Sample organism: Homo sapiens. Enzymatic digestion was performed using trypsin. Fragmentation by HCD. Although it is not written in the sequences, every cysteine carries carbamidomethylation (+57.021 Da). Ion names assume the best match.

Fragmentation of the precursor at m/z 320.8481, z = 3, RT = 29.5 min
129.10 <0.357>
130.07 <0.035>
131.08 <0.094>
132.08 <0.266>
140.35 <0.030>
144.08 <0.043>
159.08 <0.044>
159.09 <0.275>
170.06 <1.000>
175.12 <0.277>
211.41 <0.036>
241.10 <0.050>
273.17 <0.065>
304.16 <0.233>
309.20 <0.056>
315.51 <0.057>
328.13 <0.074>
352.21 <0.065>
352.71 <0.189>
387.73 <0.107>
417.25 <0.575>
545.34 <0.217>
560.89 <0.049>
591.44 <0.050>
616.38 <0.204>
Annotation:
417.25,y3
175.12,y1
159.09,immonium W
304.16,y2
545.34,y4
616.38,y5
387.73,y7^2
273.17,y4^2
352.21,y6^2
Putative IDs:
#1 WASAKLER - near certain, 99%
Mods: none
Elemental formula: C43H69N13O12
Taxon: Homo sapiens